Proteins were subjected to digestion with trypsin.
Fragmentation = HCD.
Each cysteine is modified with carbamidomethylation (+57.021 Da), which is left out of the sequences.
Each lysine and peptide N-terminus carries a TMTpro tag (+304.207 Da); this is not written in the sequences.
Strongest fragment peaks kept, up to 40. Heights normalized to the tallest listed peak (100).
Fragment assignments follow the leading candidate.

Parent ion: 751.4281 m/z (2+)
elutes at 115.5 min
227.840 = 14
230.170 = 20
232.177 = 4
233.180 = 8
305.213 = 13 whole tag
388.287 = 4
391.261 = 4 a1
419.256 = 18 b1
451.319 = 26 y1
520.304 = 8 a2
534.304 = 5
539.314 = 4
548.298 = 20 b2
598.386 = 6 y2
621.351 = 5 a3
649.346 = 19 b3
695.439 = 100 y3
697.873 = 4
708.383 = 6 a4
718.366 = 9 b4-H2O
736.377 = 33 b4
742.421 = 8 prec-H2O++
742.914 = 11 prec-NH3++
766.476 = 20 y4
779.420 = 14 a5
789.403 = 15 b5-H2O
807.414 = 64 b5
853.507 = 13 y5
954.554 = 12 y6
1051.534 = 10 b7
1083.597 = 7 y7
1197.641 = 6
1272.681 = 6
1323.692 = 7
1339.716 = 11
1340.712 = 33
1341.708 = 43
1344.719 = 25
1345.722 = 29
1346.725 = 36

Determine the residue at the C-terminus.
K, lysine.

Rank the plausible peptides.
NETSAPFK - almost certain, 99%

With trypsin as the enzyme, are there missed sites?
No site was missed.

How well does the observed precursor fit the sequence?
Using the theoretical m/z of 751.4289, one obtains an error of -1.1 ppm.

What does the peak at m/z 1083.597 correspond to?
That's y7 at m/z 1083.597, in other words the last 7 residues (ETSAPFK), charge 1+.

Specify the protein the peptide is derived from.
Bifunctional glutamate/proline--tRNA ligase (EPRS1, P07814), residues 726 to 733.